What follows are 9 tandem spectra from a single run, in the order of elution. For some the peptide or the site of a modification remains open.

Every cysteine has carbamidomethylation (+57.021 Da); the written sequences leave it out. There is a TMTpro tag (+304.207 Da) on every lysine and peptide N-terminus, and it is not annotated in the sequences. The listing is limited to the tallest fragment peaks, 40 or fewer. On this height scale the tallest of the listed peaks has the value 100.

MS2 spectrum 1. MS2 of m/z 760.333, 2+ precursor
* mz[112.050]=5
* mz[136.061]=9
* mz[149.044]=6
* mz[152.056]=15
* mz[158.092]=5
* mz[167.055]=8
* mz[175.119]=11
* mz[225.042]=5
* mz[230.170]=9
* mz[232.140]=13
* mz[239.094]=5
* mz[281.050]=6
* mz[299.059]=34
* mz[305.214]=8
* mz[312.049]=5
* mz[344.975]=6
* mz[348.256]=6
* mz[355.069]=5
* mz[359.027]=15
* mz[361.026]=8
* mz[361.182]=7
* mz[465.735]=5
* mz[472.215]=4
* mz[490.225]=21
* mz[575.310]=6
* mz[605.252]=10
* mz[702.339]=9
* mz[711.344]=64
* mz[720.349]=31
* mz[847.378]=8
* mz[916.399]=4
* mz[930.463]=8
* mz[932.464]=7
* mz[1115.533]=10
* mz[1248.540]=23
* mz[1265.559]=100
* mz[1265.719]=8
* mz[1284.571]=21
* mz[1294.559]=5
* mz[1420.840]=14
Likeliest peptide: SNS[Phospho]LEDEEGR - 90%; or S[Phospho]NSLEDEEGR - 10%
The peaks do not settle the modification site.
Taxon: Mus musculus | Neutral mass: 1518.651 Da
Annotated peaks, assuming the first:
175.12,y1 +R
232.14,y2 +G
361.18,y3 +E
490.23,y4 +E
605.25,y5 +D
847.38,y7 +LE
158.09,y1-NH3
472.22,y4-H2O
916.40,y8-H3PO4
575.31,b3-H3PO4
932.46,b6-H3PO4
711.34,p-H3PO4^2+
305.21,whole tag

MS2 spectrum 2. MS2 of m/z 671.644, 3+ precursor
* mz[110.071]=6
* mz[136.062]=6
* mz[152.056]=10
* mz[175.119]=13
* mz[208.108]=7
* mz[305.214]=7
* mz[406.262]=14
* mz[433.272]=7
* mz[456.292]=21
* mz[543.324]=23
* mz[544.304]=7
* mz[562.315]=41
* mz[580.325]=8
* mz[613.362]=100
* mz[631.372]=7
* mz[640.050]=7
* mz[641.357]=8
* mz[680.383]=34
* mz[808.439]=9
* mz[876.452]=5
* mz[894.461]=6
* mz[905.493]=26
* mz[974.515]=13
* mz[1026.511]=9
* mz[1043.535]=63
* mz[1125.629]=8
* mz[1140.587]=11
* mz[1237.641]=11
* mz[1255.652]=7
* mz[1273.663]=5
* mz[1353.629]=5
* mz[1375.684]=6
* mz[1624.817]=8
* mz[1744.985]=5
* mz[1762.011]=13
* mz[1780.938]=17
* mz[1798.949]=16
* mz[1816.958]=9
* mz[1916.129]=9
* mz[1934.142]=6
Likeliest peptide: TSS[Phospho]PPSS[Phospho]PQHSPALR - 75%; or TSSPPS[Phospho]S[Phospho]PQHSPALR - 10%; or TS[Phospho]SPPSS[Phospho]PQHSPALR - 10%
The peaks do not settle the modification site.
Taxon: Mus musculus | Neutral mass: 2011.910 Da
Annotated peaks, assuming the first:
175.12,y1 +R
456.29,y4 +PAL
543.32,y5 +S
680.38,y6 +H
808.44,y7 +Q
905.49,y8 +P
1353.63,y12
406.26,b1 +T
974.52,y9-H3PO4
1255.65,y12-H3PO4
562.32,b3-H3PO4
110.07,immonium H
305.21,whole tag

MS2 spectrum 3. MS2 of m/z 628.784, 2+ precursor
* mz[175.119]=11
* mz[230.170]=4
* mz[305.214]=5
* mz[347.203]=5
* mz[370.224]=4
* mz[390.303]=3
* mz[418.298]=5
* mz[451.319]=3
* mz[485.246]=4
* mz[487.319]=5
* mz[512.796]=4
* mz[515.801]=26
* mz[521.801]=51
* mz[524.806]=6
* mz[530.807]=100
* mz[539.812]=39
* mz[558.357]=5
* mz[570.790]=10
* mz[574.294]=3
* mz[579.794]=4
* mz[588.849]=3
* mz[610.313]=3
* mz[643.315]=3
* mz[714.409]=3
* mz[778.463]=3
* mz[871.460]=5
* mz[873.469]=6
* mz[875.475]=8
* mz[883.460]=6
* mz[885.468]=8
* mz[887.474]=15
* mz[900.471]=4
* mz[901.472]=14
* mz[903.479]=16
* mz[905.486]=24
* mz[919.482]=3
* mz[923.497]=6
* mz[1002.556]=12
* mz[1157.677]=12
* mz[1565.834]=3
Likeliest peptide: IS[Phospho]ASS[Phospho]ATR - 65%; or IS[Phospho]AS[Phospho]SATR - 20%
The peaks do not settle the modification site.
Taxon: Mus musculus | Neutral mass: 1255.553 Da
Annotated peaks, assuming the first:
175.12,y1 +R
347.20,y3 +AT
418.30,b1 +I
574.29,y6-H3PO4
487.32,b2-H3PO4
558.36,b3-H3PO4
390.30,a1
579.79,p-H3PO4^2+
305.21,whole tag

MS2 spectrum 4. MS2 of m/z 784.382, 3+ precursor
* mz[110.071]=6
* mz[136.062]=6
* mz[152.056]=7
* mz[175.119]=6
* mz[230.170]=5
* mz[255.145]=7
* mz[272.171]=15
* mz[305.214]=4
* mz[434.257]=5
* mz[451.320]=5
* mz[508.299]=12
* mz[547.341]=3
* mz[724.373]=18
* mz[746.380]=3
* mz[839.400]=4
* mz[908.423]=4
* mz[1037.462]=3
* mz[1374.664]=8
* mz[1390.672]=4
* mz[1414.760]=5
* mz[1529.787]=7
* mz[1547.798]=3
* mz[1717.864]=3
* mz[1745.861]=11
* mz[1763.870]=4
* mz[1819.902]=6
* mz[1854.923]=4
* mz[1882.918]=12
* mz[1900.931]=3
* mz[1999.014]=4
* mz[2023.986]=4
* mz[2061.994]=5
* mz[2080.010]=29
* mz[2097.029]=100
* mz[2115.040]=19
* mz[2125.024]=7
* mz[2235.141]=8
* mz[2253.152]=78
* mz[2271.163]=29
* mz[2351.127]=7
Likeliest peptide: EIQNGTLRES[Phospho]DSEHVPR - 90%; or EIQNGT[Phospho]LRESDSEHVPR - 5%
The peaks do not settle the modification site.
Taxon: Mus musculus | Neutral mass: 2350.124 Da
Annotated peaks, assuming the first:
175.12,y1 +R
272.17,y2 +P
508.30,y4 +HV
724.37,y6 +SE
839.40,y7 +D
434.26,b1 +E
547.34,b2 +I
255.15,y2-NH3
908.42,y8-H3PO4
1037.46,y9-H3PO4
1819.90,y16-H3PO4
1414.76,b10-H3PO4
1529.79,b11-H3PO4
1745.86,b13-H3PO4
1882.92,b14-H3PO4
2351.13,p
110.07,immonium H
305.21,whole tag

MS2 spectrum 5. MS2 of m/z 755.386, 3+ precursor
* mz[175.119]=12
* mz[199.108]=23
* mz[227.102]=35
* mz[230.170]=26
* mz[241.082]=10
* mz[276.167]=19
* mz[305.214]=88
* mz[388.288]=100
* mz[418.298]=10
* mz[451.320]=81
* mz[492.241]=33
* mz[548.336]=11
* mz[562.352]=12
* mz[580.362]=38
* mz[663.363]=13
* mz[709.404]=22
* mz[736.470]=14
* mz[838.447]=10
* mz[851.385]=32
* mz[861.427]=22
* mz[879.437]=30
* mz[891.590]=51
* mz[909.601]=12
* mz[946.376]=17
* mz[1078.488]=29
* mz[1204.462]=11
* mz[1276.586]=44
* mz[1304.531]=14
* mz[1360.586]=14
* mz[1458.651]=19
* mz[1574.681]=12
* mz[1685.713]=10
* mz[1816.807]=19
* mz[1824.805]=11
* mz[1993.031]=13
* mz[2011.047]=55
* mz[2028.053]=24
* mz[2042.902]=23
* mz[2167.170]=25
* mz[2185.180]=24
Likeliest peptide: AKTPT[Phospho]PEPFDSETR - 85%
Taxon: Mus musculus | Neutral mass: 2263.136 Da
Annotated peaks:
175.12,y1 +R
276.17,y2 +T
492.24,y4 +SE
851.39,y7 +PFD
909.60,b3 +AKT
891.59,b3-H2O
305.21,whole tag

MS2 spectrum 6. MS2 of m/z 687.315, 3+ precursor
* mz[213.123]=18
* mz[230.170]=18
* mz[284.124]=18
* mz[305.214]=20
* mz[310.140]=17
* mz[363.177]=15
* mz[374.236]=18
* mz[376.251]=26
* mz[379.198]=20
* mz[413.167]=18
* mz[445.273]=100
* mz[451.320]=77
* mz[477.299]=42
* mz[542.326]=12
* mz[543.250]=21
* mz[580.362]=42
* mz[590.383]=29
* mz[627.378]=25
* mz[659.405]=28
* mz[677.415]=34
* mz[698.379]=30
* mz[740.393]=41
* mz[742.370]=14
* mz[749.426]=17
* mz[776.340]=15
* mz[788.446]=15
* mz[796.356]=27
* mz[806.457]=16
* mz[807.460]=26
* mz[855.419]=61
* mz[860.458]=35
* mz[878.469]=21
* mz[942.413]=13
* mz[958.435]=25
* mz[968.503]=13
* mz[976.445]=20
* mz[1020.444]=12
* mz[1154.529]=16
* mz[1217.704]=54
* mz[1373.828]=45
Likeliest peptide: S[Phospho]APSS[Phospho]PTLDCEK - 75%; or S[Phospho]APS[Phospho]SPTLDCEK - 25%
The peaks do not settle the modification site.
Taxon: Mus musculus | Neutral mass: 2058.923 Da
Annotated peaks, assuming the first:
451.32,y1 +K
580.36,y2 +E
740.39,y3 +C
855.42,y4 +D
968.50,y5 +L
543.25,b2 +S[Phospho]A
445.27,b2-H3PO4
542.33,b3-H3PO4
796.36,b5-H3PO4
305.21,whole tag

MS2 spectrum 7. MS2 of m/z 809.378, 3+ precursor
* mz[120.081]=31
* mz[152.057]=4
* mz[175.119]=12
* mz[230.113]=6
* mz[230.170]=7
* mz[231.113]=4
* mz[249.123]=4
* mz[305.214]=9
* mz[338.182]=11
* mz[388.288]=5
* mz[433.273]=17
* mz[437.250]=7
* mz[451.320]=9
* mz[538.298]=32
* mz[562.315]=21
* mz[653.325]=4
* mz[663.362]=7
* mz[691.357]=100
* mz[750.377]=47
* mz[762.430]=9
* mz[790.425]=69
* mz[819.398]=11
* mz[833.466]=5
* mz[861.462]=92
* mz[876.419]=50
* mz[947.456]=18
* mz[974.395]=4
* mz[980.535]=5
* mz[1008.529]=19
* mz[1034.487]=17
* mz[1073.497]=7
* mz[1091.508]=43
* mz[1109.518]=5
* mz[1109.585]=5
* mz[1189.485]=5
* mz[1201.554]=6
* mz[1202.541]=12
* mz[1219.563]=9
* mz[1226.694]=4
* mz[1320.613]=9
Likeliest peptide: QEEVAFTQGSAGS[Phospho]PDTVYR - 99%
Taxon: Mus musculus | Neutral mass: 2425.112 Da
Annotated peaks:
175.12,y1 +R
338.18,y2 +Y
437.25,y3 +V
538.30,y4 +T
653.33,y5 +D
750.38,y6 +P
974.40,y8 +GS[Phospho]
1189.49,y11 +GSA
433.27,b1 +Q
562.32,b2 +E
691.36,b3 +E
790.43,b4 +V
861.46,b5 +A
1008.53,b6 +F
1109.59,b7 +T
819.40,y7-H3PO4
876.42,y8-H3PO4
947.46,y9-H3PO4
1034.49,y10-H3PO4
1091.51,y11-H3PO4
1219.56,y12-H3PO4
1320.61,y13-H3PO4
663.36,a3
762.43,a4
833.47,a5
980.54,a6
230.11,internal-TQ
231.11,internal-FT-H2O
249.12,internal-FT
120.08,immonium F
305.21,whole tag

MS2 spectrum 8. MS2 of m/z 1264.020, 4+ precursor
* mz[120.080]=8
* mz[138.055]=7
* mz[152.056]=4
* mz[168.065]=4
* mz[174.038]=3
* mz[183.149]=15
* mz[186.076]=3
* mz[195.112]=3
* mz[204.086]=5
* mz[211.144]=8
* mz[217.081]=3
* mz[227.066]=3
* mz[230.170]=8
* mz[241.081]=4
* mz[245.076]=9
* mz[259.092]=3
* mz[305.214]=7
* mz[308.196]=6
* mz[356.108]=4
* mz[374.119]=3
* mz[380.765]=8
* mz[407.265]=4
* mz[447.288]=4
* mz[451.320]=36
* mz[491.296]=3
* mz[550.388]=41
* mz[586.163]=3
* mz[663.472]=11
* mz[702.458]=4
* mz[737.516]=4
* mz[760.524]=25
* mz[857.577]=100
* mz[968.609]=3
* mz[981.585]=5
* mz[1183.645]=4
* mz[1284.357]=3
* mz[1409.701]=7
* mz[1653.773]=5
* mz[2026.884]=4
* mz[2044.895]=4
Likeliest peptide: KEDSDEDEDEEDEDDS[Phospho]DEDEDDEEEDEFEPPIVK - 80%; or KEDS[Phospho]DEDEDEEDEDDSDEDEDDEEEDEFEPPIVK - 10%
The peaks do not settle the modification site.
Taxon: Mus musculus | Neutral mass: 5052.051 Da
Annotated peaks, assuming the first:
451.32,y1 +K
550.39,y2 +V
663.47,y3 +I
760.52,y4 +P
380.77,y4^2+
857.58,y5 +P
737.52,b1 +K
981.59,b3 +ED
491.30,b3^2+
1183.65,b5 +SD
2044.90,b12
968.61,y6-H2O
1409.70,b7-H2O
1653.77,b9-H2O
2026.88,b12-H2O
183.15,internal-PI-CO
195.11,internal-PP
211.14,internal-PI
217.08,internal-ED-CO
227.07,internal-ED-H2O
241.08,internal-EE-H2O
245.08,internal-ED
259.09,internal-EE
308.20,internal-PPI
356.11,internal-EDE-H2O
374.12,internal-EDE
407.27,internal-PPIV
120.08,immonium F
305.21,whole tag

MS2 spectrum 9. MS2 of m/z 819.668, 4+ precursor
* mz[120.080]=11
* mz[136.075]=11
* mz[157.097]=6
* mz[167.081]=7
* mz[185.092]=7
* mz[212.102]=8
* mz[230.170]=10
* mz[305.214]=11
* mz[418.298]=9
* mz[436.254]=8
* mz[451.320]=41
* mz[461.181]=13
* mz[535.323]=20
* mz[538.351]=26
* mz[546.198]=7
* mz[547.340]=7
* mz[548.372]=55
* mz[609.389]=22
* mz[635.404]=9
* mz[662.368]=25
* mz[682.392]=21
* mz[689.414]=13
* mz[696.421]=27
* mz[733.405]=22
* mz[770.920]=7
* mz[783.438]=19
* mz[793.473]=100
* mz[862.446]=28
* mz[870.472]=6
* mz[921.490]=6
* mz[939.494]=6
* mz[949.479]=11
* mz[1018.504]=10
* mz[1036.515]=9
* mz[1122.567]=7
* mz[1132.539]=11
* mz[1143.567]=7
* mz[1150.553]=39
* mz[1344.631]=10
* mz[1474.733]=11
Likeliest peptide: LEDAESSNPNLQS[Phospho]LLSTDALPSASK - 40%; or LEDAESSNPNLQSLLS[Phospho]TDALPSASK - 40%; or LEDAESSNPNLQSLLST[Phospho]DALPSASK - 20%
The peaks do not settle the modification site.
Taxon: Mus musculus | Neutral mass: 3274.643 Da
Annotated peaks, assuming the first:
451.32,y1 +K
538.35,y2 +S
609.39,y3 +A
696.42,y4 +S
793.47,y5 +P
418.30,b1 +L
547.34,b2 +E
662.37,b3 +D
733.41,b4 +A
862.45,b5 +E
949.48,b6 +S
1036.52,b7 +S
1150.55,b8 +N
1474.73,b11 +PNL
1018.50,b7-H2O
1132.54,b8-H2O
1344.63,b10-NH3
921.49,a6
157.10,internal-PS-CO
167.08,internal-PS-H2O
185.09,internal-PS
212.10,internal-NP
305.21,whole tag

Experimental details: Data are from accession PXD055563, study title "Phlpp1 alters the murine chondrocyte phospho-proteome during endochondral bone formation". Sample species: Mus musculus. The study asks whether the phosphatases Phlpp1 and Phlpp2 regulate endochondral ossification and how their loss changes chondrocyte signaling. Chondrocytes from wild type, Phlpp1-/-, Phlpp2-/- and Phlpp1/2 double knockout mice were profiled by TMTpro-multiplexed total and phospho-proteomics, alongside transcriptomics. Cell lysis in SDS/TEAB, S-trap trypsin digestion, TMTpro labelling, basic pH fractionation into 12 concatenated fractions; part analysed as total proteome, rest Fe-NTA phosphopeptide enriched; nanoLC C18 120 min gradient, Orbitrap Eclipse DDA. The sample: material: chondrocytes; extract: phosphopeptide enriched (Fe-NTA); fraction: 07. The peptides result from digestion with trypsin.